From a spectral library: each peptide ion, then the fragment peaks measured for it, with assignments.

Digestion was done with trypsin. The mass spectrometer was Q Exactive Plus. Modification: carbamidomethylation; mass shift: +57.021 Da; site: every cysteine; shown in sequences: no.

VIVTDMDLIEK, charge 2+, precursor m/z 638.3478
BEGIN PEAKS
97.393 (2)
101.071 (2)
102.055 (2) "Imm-E"
120.080 (5)
129.102 (6) "y1-H2O"
136.075 (9)
147.113 (6) "y1"
159.091 (5)
173.092 (2)
173.128 (5) "int VT-CO"
175.119 (6)
185.164 (100) "a2"
199.107 (3)
201.123 (12) "int VT"
213.159 (71) "b2"
233.165 (2)
258.144 (2) "y2-H2O"
276.154 (3) "y2"
312.228 (2) "b3"
344.171 (5)
389.237 (6) "y3"
475.183 (2) "int DMDL"
502.322 (7) "y4"
558.214 (2)
562.213 (2)
576.233 (7)
617.347 (2) "y5"
621.322 (2)
675.299 (8)
689.309 (2)
716.357 (7)
748.386 (9) "y6"
788.387 (3)
863.415 (17) "y7"
964.461 (44) "y8"
966.454 (3)
1045.537 (2)
1063.531 (59) "y9"
1065.522 (5)
1176.609 (2) "y10"
END PEAKS
Conf.: confident, 99%

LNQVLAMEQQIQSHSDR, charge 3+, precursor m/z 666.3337
BEGIN PEAKS
147.113 (26)
175.119 (30) "y1"
183.112 (34)
197.129 (23)
200.140 (25) "a2"
211.108 (19) "b2-NH3"
215.139 (47)
228.134 (57) "b2"
235.107 (18)
243.108 (33) "int NQ"
243.133 (19)
244.165 (18)
263.102 (18)
339.165 (18) "b3-NH3"
342.175 (18) "int NQV"
354.165 (27)
356.192 (56) "b3"
377.177 (32) "y3"
393.212 (27)
455.264 (23) "b4"
514.235 (23) "y4"
541.255 (21) "y9-NH3 2+"
601.269 (60) "y5"
614.289 (28) "y10 2+"
615.405 (21)
679.806 (65) "y11 2+"
715.327 (81) "y12 2+"
729.327 (64) "y6"
771.870 (100) "y13 2+"
774.416 (38)
821.404 (40) "y14 2+"
826.391 (21)
842.410 (54) "y7"
876.922 (24) "y15-NH3 2+"
887.504 (19)
957.425 (31)
959.538 (20)
970.466 (42) "y8"
1098.528 (39) "y9"
1227.575 (23) "y10"
END PEAKS
Conf.: confident, 99%

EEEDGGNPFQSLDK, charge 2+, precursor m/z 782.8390
BEGIN PEAKS
120.081 (11) "Imm-F"
126.055 (33)
129.102 (10) "y1-H2O"
133.060 (8)
136.076 (13)
138.055 (29)
144.066 (29)
147.113 (11) "y1"
168.065 (11)
173.055 (8) "int DG"
186.076 (41)
195.076 (8)
204.087 (50)
211.144 (8)
213.087 (13)
231.097 (24) "a2"
241.082 (32) "b2-H2O"
245.077 (9) "int ED"
259.092 (22) "b2"
262.138 (16) "y2"
312.191 (12)
344.119 (8) "int DGGN"
370.125 (11) "b3-H2O"
373.187 (11) "int PFQ"
462.254 (39) "y4"
467.141 (8)
573.291 (10) "y5-NH3"
590.316 (18) "y5"
688.330 (12) "int PFQSLD"
834.436 (100) "y7"
948.480 (11) "y8"
1005.504 (12) "y9"
1025.508 (12)
1050.465 (21)
1062.519 (23) "y10"
1177.549 (18) "y11"
1306.595 (12) "y12"
1344.619 (9)
1361.640 (15)
1362.641 (16)
END PEAKS
Conf.: confident, 99%

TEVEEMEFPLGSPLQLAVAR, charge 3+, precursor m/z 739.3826
BEGIN PEAKS
167.081 (19) "int SP-H2O"
173.128 (10)
175.119 (8) "y1"
183.149 (34) "int PL-CO"
185.091 (10) "int SP"
201.123 (7) "int EV-CO"
203.103 (19) "a2"
211.144 (21) "int PL"
229.118 (8) "int EV"
231.096 (43) "b2"
238.119 (8)
242.150 (7) "int LQ"
246.156 (7) "y2"
330.168 (7) "b3"
355.196 (8) "int PLGS"
416.261 (17) "y4"
432.244 (20)
434.275 (22) "y8 2+"
529.345 (21) "y5"
588.250 (9) "b5"
602.365 (10) "y12-H2O 2+"
611.368 (34) "y12 2+"
657.407 (31) "y6"
719.294 (7) "b6"
732.884 (9)
733.378 (20) "precursor-H2O 3+"
759.462 (8)
770.478 (7) "y7"
848.334 (18) "b7"
860.447 (8)
860.942 (10)
867.539 (100) "y8"
954.561 (18) "y9"
977.391 (6) "b8-H2O"
993.589 (7) "y10-H2O"
995.398 (20) "b8"
1011.590 (84) "y10"
1124.670 (18) "y11"
1203.709 (7) "y12-H2O"
1221.732 (27) "y12"
END PEAKS
Conf.: confident, 99%